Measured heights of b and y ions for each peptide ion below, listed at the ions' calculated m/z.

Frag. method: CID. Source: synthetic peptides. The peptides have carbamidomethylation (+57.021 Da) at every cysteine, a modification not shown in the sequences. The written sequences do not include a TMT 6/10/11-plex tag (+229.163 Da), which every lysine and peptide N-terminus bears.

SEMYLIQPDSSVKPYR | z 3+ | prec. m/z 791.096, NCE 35
```text
ion 317.202: 2 "b1"
ion 396.750: 2 "y4²⁺"
ion 435.235: 8 "y3"
ion 446.245: 9 "b2"
ion 489.800: 2 "y6²⁺"
ion 533.316: 100 "y7²⁺"
ion 577.285: 10 "b3"
ion 590.830: 1 "y8²⁺"
ion 639.356: 35 "y9²⁺"
ion 703.385: 7 "y10²⁺"
ion 740.349: 27 "b4"
ion 759.927: 14 "y11²⁺"
ion 816.470: 5 "y12²⁺"
ion 853.433: 42 "b5"
ion 891.561: 3 "y5"
ion 898.001: 5 "y13²⁺"
ion 963.521: 8 "y14²⁺"
ion 966.517: 25 "b6"
ion 969.026: 12 "b13²⁺"
ion 978.593: 3 "y6"
ion 1028.043: 3 "y15²⁺"
ion 1065.625: 8 "y7"
ion 1094.575: 18 "b7"
ion 1099.084: 5 "b15²⁺"
ion 1180.652: 2 "y8"
ion 1277.705: 26 "y9"
ion 1306.655: 12 "b9"
ion 1405.764: 3 "y10"
ion 1518.848: 1 "y11"
```

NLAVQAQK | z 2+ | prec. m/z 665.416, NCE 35
```text
ion 344.213: 56 "b1"
ion 376.276: 56 "y1"
ion 437.271: 1 "y6²⁺"
ion 457.297: 63 "b2"
ion 493.813: 3 "y7²⁺"
ion 504.334: 45 "y2"
ion 528.334: 100 "b3"
ion 575.371: 60 "y3"
ion 627.403: 88 "b4"
ion 703.430: 88 "y4"
ion 755.461: 59 "b5"
ion 802.498: 84 "y5"
ion 826.498: 38 "b6"
ion 873.536: 82 "y6"
ion 954.557: 38 "b7"
ion 986.620: 43 "y7"
```

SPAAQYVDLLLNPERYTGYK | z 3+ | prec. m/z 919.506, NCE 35
```text
ion 317.202: 10 "b1"
ion 376.276: 9 "y1"
ion 485.292: 6 "b3"
ion 508.790: 10 "y6²⁺"
ion 539.339: 3 "y2"
ion 556.329: 6 "b4"
ion 573.311: 2 "y7²⁺"
ion 596.361: 7 "y3"
ion 621.838: 6 "y8²⁺"
ion 678.859: 6 "y9²⁺"
ion 684.388: 16 "b5"
ion 697.408: 7 "y4"
ion 735.401: 6 "y10²⁺"
ion 791.943: 6 "y11²⁺"
ion 847.451: 11 "b6"
ion 848.485: 100 "y12²⁺"
ion 860.472: 12 "y5"
ion 905.999: 6 "y13²⁺"
ion 946.520: 5 "b7"
ion 949.023: 3 "b15²⁺"
ion 955.533: 7 "y14²⁺"
ion 1016.573: 4 "y6"
ion 1030.554: 2 "b16²⁺"
ion 1037.065: 6 "y15²⁺"
ion 1061.547: 40 "b8"
ion 1081.078: 3 "b17²⁺"
ion 1101.094: 4 "y16²⁺"
ion 1109.589: 4 "b18²⁺"
ion 1136.612: 13 "y17²⁺"
ion 1145.615: 1 "y7"
ion 1172.131: 3 "y18²⁺"
ion 1174.631: 5 "b9"
ion 1191.121: 5 "b19²⁺"
ion 1220.657: 86 "y19²⁺"
ion 1242.668: 9 "y8"
ion 1287.715: 5 "b10"
ion 1356.711: 6 "y9"
ion 1400.799: 2 "b11"
ion 1469.795: 3 "y10"
ion 1514.842: 4 "b12"
ion 1582.879: 2 "y11"
ion 1695.963: 2 "y12"
ion 1740.937: 2 "b14"
ion 1810.990: 1 "y13"
```

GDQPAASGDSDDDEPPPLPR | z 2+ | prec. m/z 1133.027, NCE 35
```text
ion 402.219: 24 "b2"
ion 482.309: 4 "y4"
ion 530.277: 15 "b3"
ion 579.361: 4 "y5"
ion 627.330: 3 "b4"
ion 676.414: 100 "y6"
ion 676.802: 20 "y12²⁺"
ion 698.367: 8 "b5"
ion 769.404: 11 "b6"
ion 805.457: 32 "y7"
ion 856.436: 4 "b7"
ion 868.392: 1 "y17²⁺"
ion 913.458: 2 "b8"
ion 920.484: 25 "y8"
ion 989.935: 1 "y19²⁺"
ion 1028.485: 35 "b9"
ion 1035.510: 20 "y9"
ion 1115.517: 14 "b10"
ion 1230.544: 20 "b11"
ion 1237.570: 33 "y11"
ion 1345.571: 20 "b12"
ion 1352.596: 2 "y12"
ion 1409.618: 6 "y13"
ion 1460.598: 44 "b13"
ion 1496.650: 10 "y14"
ion 1567.687: 7 "y15"
ion 1589.640: 52 "b14"
ion 1638.724: 4 "y16"
ion 1686.693: 2 "b15"
ion 1735.777: 15 "y17"
ion 1863.836: 4 "y18"
ion 1993.882: 2 "b18"
```

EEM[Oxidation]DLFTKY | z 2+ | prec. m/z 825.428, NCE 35
```text
ion 359.213: 14 "b1"
ion 488.255: 22 "b2"
ion 539.339: 18 "y2"
ion 581.804: 1 "y7²⁺"
ion 635.291: 6 "b3"
ion 640.387: 23 "y3"
ion 646.326: 2 "y8²⁺"
ion 734.892: 100 "b8²⁺"
ion 750.318: 61 "b4"
ion 787.455: 23 "y4"
ion 863.402: 9 "b5"
ion 900.539: 84 "y5"
ion 1010.470: 12 "b6"
ion 1015.566: 9 "y6"
ion 1111.518: 6 "b7"
ion 1162.602: 9 "y7"
ion 1291.644: 8 "y8"
```

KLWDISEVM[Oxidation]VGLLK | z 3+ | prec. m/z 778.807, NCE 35
```text
ion 376.276: 38 "y1"
ion 443.799: 5 "b3²⁺"
ion 453.288: 3 "y6²⁺"
ion 489.360: 46 "y2"
ion 501.313: 67 "b4²⁺"
ion 557.855: 15 "b5²⁺"
ion 587.428: 3 "b1"
ion 601.371: 15 "b6²⁺"
ion 602.444: 26 "y3"
ion 659.465: 97 "y4"
ion 665.892: 69 "b7²⁺"
ion 667.402: 3 "y10²⁺"
ion 700.512: 3 "b2"
ion 715.426: 100 "b8²⁺"
ion 758.534: 36 "y5"
ion 788.944: 44 "b9²⁺"
ion 838.478: 56 "b10²⁺"
ion 866.989: 28 "b11²⁺"
ion 905.569: 23 "y6"
ion 923.531: 36 "b12²⁺"
ion 980.073: 26 "b13²⁺"
ion 1001.618: 5 "b4"
ion 1004.638: 8 "y7"
ion 1114.703: 5 "b5"
ion 1201.734: 3 "b6"
ion 1220.712: 5 "y9"
ion 1330.777: 8 "b7"
ion 1333.796: 8 "y10"
ion 1429.846: 5 "b8"
```

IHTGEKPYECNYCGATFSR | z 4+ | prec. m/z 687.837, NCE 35
```text
ion 240.660: 1 "b2²⁺"
ion 262.151: 2 "y2"
ion 343.254: 2 "b1"
ion 375.566: 3 "b6³⁺"
ion 384.216: 2 "b5²⁺"
ion 399.682: 4 "y7²⁺"
ion 409.219: 7 "y3"
ion 462.271: 3 "b8³⁺"
ion 480.313: 9 "b2"
ion 481.213: 8 "y8²⁺"
ion 505.285: 14 "b9³⁺"
ion 510.267: 15 "y4"
ion 538.235: 3 "y9²⁺"
ion 558.629: 11 "b10³⁺"
ion 562.845: 44 "b6²⁺"
ion 581.304: 8 "y5"
ion 596.643: 46 "b11³⁺"
ion 611.371: 3 "b7²⁺"
ion 618.250: 5 "y10²⁺"
ion 638.326: 53 "y6"
ion 650.998: 100 "b12³⁺"
ion 661.308: 11 "y14³⁺"
ion 692.903: 3 "b8²⁺"
ion 704.341: 21 "b13³⁺"
ion 723.329: 14 "y16³⁺"
ion 747.027: 15 "b15³⁺"
ion 757.424: 13 "b9²⁺"
ion 764.303: 2 "y12²⁺"
ion 767.425: 4 "b5"
ion 780.710: 8 "b16³⁺"
ion 798.356: 43 "y7"
ion 802.698: 4 "y18³⁺"
ion 812.830: 9 "y13²⁺"
ion 829.733: 4 "b17³⁺"
ion 837.440: 8 "b10²⁺"
ion 858.743: 4 "b18³⁺"
ion 894.461: 20 "b11²⁺"
ion 961.420: 11 "y8"
ion 975.993: 20 "b12²⁺"
ion 991.459: 1 "y14²⁺"
ion 1056.008: 2 "b13²⁺"
ion 1075.463: 3 "y9"
ion 1084.519: 2 "b14²⁺"
ion 1221.736: 1 "b7"
ion 1235.493: 1 "y10"
```

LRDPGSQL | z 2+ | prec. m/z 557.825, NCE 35
```text
ion 260.160: 1 "y2"
ion 343.254: 2 "b1"
ion 347.193: 1 "y3"
ion 384.732: 2 "b5²⁺"
ion 428.248: 3 "b6²⁺"
ion 492.277: 18 "b7²⁺"
ion 499.355: 2 "b2"
ion 501.267: 100 "y5"
ion 614.382: 51 "b3"
ion 616.294: 2 "y6"
ion 772.395: 2 "y7"
ion 855.489: 2 "b6"
```

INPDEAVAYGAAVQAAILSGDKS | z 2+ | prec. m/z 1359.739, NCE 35
```text
ion 457.297: 23 "b2"
ion 463.308: 47 "y2"
ion 554.350: 5 "b3"
ion 578.335: 4 "y3"
ion 635.356: 17 "y4"
ion 669.377: 77 "b4"
ion 722.388: 42 "y5"
ion 730.420: 3 "y13²⁺"
ion 798.419: 55 "b5"
ion 835.472: 56 "y6"
ion 869.457: 69 "b6"
ion 948.556: 32 "y7"
ion 968.525: 100 "b7"
ion 1019.593: 38 "y8"
ion 1039.562: 93 "b8"
ion 1090.631: 44 "y9"
ion 1131.594: 2 "y21²⁺"
ion 1202.625: 82 "b9"
ion 1218.689: 50 "y10"
ion 1259.647: 33 "b10"
ion 1307.218: 42 "b22²⁺"
ion 1317.758: 35 "y11"
ion 1330.684: 34 "b11"
ion 1388.795: 40 "y12"
ion 1401.721: 45 "b12"
ion 1459.832: 22 "y13"
ion 1500.790: 46 "b13"
ion 1516.853: 89 "y14"
ion 1628.848: 25 "b14"
ion 1679.917: 53 "y15"
ion 1699.885: 21 "b15"
ion 1750.954: 67 "y16"
ion 1770.922: 22 "b16"
ion 1850.022: 16 "y17"
ion 1884.006: 24 "b17"
ion 1921.059: 17 "y18"
ion 1997.090: 15 "b18"
```

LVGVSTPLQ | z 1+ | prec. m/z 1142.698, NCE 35
```text
ion 343.254: 8 "b1"
ion 357.213: 4 "y3"
ion 442.323: 18 "b2"
ion 458.261: 1 "y4"
ion 499.344: 26 "b3"
ion 598.413: 51 "b4"
ion 685.445: 42 "b5"
ion 701.383: 2 "y7"
ion 786.492: 100 "b6"
ion 800.451: 7 "y8"
ion 883.545: 6 "b7"
ion 996.629: 88 "b8"
```

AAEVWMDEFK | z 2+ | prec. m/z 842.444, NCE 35
```text
ion 301.207: 15 "b1"
ion 372.244: 14 "b2"
ion 376.276: 17 "y1"
ion 501.287: 71 "b3"
ion 523.344: 38 "y2"
ion 600.355: 57 "b4"
ion 652.387: 100 "y3"
ion 767.414: 30 "y4"
ion 786.435: 27 "b5"
ion 898.454: 32 "y5"
ion 917.475: 18 "b6"
ion 1032.502: 85 "b7"
ion 1084.533: 70 "y6"
ion 1161.545: 26 "b8"
ion 1183.602: 39 "y7"
ion 1308.613: 12 "b9"
ion 1312.645: 16 "y8"
ion 1383.682: 21 "y9"
```

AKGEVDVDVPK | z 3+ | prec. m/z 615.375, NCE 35
```text
ion 237.168: 2 "y2²⁺"
ion 301.207: 2 "b1"
ion 329.736: 2 "b2²⁺"
ion 358.247: 2 "b3²⁺"
ion 376.276: 13 "y1"
ion 422.768: 28 "b4²⁺"
ion 472.302: 15 "b5²⁺"
ion 473.328: 78 "y2"
ion 500.797: 2 "y7²⁺"
ion 529.816: 100 "b6²⁺"
ion 565.319: 3 "y8²⁺"
ion 572.397: 35 "y3"
ion 579.350: 26 "b7²⁺"
ion 593.829: 25 "y9²⁺"
ion 636.864: 98 "b8²⁺"
ion 686.398: 69 "b9²⁺"
ion 687.424: 17 "y4"
ion 715.487: 1 "b3"
ion 734.924: 2 "b10²⁺"
ion 772.458: 4 "y10²⁺"
ion 786.492: 23 "y5"
ion 844.529: 44 "b4"
ion 901.519: 7 "y6"
ion 1000.588: 4 "y7"
ion 1058.625: 2 "b6"
ion 1272.720: 3 "b8"
ion 1371.788: 3 "b9"
```

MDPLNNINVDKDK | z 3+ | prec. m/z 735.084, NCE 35
```text
ion 361.211: 4 "b1"
ion 376.276: 18 "y1"
ion 424.784: 21 "y3²⁺"
ion 476.238: 52 "b2"
ion 482.297: 2 "y4²⁺"
ion 491.303: 3 "y2"
ion 531.832: 3 "y5²⁺"
ion 573.290: 1 "b3"
ion 588.853: 5 "y6²⁺"
ion 645.395: 4 "y7²⁺"
ion 686.374: 3 "b4"
ion 702.417: 5 "y8²⁺"
ion 759.438: 6 "y9²⁺"
ion 800.417: 4 "b5"
ion 815.980: 2 "y10²⁺"
ion 848.561: 6 "y3"
ion 856.974: 9 "b11²⁺"
ion 864.506: 100 "y11²⁺"
ion 914.460: 37 "b6"
ion 922.020: 10 "y12²⁺"
ion 963.588: 5 "y4"
ion 1027.544: 3 "b7"
ion 1062.656: 2 "y5"
ion 1141.587: 2 "b8"
ion 1176.699: 6 "y6"
ion 1289.783: 1 "y7"
ion 1355.683: 8 "b10"
```